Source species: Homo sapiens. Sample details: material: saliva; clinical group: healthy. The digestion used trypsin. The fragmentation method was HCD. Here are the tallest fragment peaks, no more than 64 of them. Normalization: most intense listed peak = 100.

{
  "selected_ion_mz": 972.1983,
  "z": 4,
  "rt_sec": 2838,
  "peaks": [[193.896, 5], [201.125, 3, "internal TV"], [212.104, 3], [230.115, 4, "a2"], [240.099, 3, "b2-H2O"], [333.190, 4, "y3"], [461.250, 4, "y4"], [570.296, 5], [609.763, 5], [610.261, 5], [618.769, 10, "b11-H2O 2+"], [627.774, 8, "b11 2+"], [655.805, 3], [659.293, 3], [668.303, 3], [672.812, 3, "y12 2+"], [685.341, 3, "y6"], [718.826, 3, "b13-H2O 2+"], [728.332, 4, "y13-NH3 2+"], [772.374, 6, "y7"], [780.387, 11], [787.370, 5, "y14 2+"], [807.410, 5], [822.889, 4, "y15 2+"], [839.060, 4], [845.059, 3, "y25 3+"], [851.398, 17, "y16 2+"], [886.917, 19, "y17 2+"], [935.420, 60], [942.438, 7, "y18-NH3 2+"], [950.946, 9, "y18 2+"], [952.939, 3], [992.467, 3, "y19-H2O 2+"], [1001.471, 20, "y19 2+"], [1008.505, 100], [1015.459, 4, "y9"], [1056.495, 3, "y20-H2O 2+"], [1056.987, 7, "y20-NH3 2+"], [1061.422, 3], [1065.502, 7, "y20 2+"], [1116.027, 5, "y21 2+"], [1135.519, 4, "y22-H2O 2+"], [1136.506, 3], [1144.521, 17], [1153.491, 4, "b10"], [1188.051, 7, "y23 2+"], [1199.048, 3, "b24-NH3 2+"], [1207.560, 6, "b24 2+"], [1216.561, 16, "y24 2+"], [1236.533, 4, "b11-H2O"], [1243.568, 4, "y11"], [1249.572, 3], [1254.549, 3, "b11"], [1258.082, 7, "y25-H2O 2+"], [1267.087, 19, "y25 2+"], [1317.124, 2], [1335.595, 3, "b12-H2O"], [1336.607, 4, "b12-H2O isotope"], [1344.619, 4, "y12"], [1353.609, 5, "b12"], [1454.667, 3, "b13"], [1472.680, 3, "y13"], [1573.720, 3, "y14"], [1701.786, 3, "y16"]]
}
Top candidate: EQDRAHQ(deam)TGETVTGSGTQTQAGATQTVEQDSSHQTGR
Posterior probability: 0.65
Other possibilities: EQDR(cit)AHQTGETVTGSGTQTQAGATQTVEQDSSHQTGR, probability 0.20; EQ(deam)DRAHQTGETVTGSGTQTQAGATQTVEQDSSHQTGR, probability 0.15
The doubt is over which residue is modified.
Protein: Cornulin (CRNN, Q9UBG3) | Protein positions: 216-252 | Measured neutral mass: 3884.764 Da